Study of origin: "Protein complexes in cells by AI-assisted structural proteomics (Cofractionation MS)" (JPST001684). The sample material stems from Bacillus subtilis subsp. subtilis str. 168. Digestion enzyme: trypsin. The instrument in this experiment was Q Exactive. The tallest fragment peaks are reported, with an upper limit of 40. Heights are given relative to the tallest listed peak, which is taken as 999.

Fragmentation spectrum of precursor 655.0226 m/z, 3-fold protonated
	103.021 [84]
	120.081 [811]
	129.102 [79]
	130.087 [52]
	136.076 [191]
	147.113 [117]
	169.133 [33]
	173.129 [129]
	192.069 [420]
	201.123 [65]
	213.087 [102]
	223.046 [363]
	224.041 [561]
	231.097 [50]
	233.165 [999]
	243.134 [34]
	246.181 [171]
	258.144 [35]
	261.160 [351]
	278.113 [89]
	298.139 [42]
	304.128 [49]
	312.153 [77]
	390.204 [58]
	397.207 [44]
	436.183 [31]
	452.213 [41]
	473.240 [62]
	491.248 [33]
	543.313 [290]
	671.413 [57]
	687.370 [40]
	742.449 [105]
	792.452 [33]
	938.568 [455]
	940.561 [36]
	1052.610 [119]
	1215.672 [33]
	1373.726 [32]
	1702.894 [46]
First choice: FIETVGTYNPVAKPAEVK - 99%
Modifications: none | Mass error: -0.1 ppm | Bonds covered: 12 of 17
Assigned peaks: 147.113 is y(1) | 246.181 is y(2) | 543.313 is y(5) | 671.413 is y(6) | 742.449 is y(7) | 938.568 is y(9) | 1052.610 is y(10) | 1215.672 is y(11) | 1373.726 is y(13) | 687.370 is y(13)(2+) | 1702.894 is y(16) | 261.160 is b(2) | 390.204 is b(3) | 491.248 is b(4) | 129.102 is y(1)-18 | 130.087 is y(1)-17 | 473.240 is b(4)-18 | 233.165 is a(2) | 173.129 is int(TV-28) | 201.123 is int(TV) | 213.087 is int(ET-18) | 231.097 is int(ET) | 243.134 is int(IE) | 258.144 is int(TVG) | 278.113 is int(YN) | 298.139 is int(PAE) | 397.207 is int(PAEV) | 436.183 is int(GTYN) | 120.081 is imm F | 136.076 is imm Y